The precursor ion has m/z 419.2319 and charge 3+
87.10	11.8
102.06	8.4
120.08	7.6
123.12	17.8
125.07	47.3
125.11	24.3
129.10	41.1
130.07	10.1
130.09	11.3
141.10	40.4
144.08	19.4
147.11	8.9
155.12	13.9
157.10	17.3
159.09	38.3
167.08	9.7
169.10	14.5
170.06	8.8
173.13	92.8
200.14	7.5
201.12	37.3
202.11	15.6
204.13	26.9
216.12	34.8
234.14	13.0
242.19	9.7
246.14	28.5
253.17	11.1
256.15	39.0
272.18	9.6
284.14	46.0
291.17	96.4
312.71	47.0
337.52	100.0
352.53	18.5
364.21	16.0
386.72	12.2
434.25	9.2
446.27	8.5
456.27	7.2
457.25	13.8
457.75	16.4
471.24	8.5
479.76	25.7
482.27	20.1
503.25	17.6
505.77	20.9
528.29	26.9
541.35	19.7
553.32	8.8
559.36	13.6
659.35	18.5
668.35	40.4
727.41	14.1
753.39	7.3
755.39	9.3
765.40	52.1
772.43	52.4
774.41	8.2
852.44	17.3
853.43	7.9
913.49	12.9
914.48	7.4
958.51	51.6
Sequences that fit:
- LSPWIRPD(cam)SK (0.60)
- LSPWIRPDSK(cam) (0.05)
Fragment assignments for the first candidate:
mz,ion
147.11,y1
234.14,y2
503.25,y4
659.35,y5
772.43,y6
386.72,y6++
958.51,y7
479.76,y7++
528.29,y8++
352.53,y8+++
201.12,b2
129.10,y1-H2O
130.09,y1-NH3
471.24,y7-NH3++
173.13,a2
456.27,internal WIR
553.32,internal PWIR
159.09,W immonium

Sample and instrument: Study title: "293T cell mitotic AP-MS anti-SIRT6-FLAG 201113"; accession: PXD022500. The material is from Homo sapiens. Experimental condition: strain: HEK293T; material: cells; treatment: paclitaxel (mitotic arrest); time: mitosis; medium: DMEM with 10% fetal bovine serum; extract: anti-FLAG immunoprecipitation, in-gel digest. The protease here was trypsin. The instrument in this experiment was Q Exactive HF; ions were fragmented by HCD.